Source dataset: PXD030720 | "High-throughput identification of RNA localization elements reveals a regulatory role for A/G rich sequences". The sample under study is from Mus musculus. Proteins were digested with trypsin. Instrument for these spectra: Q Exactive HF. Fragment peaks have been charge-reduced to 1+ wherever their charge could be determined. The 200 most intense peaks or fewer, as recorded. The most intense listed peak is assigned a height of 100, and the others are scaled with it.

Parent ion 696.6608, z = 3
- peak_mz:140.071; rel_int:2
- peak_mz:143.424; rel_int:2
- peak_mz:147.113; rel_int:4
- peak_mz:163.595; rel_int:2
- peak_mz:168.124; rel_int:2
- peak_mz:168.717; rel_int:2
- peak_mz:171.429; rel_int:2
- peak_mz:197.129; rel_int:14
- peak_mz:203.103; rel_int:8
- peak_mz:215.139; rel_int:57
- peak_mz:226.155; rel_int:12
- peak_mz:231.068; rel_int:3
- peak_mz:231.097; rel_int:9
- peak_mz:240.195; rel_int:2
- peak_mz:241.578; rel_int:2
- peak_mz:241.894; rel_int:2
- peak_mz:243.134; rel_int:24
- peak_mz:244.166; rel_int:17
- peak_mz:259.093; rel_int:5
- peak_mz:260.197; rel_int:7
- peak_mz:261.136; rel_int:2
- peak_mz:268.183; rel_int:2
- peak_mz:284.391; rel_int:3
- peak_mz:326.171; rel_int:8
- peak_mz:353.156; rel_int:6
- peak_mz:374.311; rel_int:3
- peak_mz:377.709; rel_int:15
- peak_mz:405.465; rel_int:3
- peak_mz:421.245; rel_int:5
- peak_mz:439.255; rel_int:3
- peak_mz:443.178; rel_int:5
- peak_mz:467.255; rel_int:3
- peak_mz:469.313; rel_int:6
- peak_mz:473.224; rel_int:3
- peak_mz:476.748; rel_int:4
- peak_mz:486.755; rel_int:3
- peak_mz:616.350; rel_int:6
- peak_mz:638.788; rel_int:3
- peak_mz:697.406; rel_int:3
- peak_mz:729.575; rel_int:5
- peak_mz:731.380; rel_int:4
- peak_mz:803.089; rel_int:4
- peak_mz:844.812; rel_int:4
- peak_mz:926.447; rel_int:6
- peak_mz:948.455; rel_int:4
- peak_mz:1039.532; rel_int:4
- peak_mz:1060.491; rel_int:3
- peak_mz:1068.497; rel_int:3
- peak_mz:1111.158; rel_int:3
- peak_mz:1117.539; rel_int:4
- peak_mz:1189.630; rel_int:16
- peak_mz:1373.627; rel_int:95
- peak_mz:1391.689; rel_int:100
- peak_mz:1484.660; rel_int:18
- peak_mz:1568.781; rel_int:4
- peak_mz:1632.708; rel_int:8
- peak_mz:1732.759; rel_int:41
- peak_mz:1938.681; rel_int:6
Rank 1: EIITEEPSEEEADM[Oxidation]PKPK
Certainty: 0.99
Lower-ranked matches: -
Formula: C88H142N20O36S
Precursor error: -0.5 ppm
Explained intensity: 54%
Bond coverage: 10 of 17
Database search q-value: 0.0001
Protein: Nucleolar RNA helicase 2 (Ddx21, Q9JIK5)
Residues: 111-128
Organism: Mus musculus
Order not fixed by the main ion series: E1-I2, T4-E6, S8-E9, E10-A12, P15-K16
Peak labels:
y1	147.113
int(TE-CO)	203.103
a2	215.139
y2-H2O	226.155
int(TE)	231.097
b2	243.134
y2	244.166
int(EE)	259.093
b4-H2O	439.255
int(EEPS)	443.178
y4	469.313
int(ITEE)	473.224
y5	616.350
y11++	638.788
y6	731.380
y9	1060.491
y12	1373.627
y13-H2O	1484.660
y15	1732.759